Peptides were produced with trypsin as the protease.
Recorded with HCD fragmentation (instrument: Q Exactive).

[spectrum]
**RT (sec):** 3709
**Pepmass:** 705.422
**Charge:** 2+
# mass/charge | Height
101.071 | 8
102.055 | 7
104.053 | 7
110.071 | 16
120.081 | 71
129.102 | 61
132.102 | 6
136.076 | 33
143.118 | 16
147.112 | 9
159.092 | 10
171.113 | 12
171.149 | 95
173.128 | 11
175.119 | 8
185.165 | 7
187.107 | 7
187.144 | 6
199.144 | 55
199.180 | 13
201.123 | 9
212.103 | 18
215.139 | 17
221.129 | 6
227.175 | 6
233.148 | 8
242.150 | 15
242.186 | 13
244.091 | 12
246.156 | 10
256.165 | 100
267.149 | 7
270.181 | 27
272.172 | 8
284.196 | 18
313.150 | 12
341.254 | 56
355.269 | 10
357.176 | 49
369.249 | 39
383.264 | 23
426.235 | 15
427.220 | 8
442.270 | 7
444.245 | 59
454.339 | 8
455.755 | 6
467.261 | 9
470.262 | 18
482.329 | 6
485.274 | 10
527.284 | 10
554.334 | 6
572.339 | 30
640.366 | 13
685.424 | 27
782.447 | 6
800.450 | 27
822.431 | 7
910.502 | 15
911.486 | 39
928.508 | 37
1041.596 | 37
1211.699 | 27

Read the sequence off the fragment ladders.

Taking the precursor at m/z 705.422 with its charge of 2+, we get a neutral mass of 1408.829 Da.

y ladder (C-terminus first), start = water + proton (19.018):
y1 132.102: +113.084 = L/I
y2 233.148: +101.046 = T
y4 444.245: +211.097 = a gap, perhaps N + P
y5 572.339: +128.094 = K
y6 685.424: +113.085 = L/I
y7 800.450: +115.026 = D
y8 928.508: +128.058 = Q
y9 1041.596: +113.088 = L/I
y11 1211.699: +170.103 = a gap, perhaps A + V, or G + L/I
Step from the last y ion to MH+: 198.14 = a gap consistent with V + V

b ions read from the N-terminal end; the starting point is a proton (1.007):
b2 199.144: +198.137 = a gap consistent with V + V
b3 256.165: +57.021 = G
b4 369.249: +113.084 = L/I
b5 482.329: +113.080 = L/I

Partial sequence: {198.137}GLLQDLK{211.097}TL. Each L may be isoleucine.

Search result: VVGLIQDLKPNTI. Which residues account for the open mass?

VV accounts for the 198.137 gap (calc. 198.137).
PN accounts for the 211.097 gap (calc. 211.096).
Whole peptide: calculated 1408.829 Da, measured 1408.829.

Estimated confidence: 99%
Identified fragments: 101.07 = imm. Q, 132.10 = y(1)+, 143.12 = int. GL-CO, 171.11 = int. GL, 171.15 = a(2)+, 199.14 = b(2)+, 199.18 = int. LI-CO, 212.10 = int. PN, 215.14 = y(2)-H2O+, 227.18 = int. LI, 233.15 = y(2)+, 242.15 = int. IQ, 242.19 = int. LK, 244.09 = int. QD, 256.17 = b(3)+, 270.18 = int. VGL, 284.20 = int. GLI, 313.15 = int. PNT, 341.25 = a(4)+, 357.18 = int. IQD, 369.25 = b(4)+, 383.26 = int. VGLI, 426.24 = y(4)-H2O+, 427.22 = y(4)-NH3+, 444.25 = y(4)+, 454.34 = a(5)+, 455.76 = y(8)-H2O++, 470.26 = int. LIQD, 482.33 = b(5)+, 485.27 = int. QDLK, 554.33 = y(5)-H2O+, 572.34 = y(5)+, 685.42 = y(6)+, 782.45 = y(7)-H2O+, 800.45 = y(7)+, 910.50 = y(8)-H2O+, 911.49 = y(8)-NH3+, 928.51 = y(8)+, 1041.60 = y(9)+, 1211.70 = y(11)+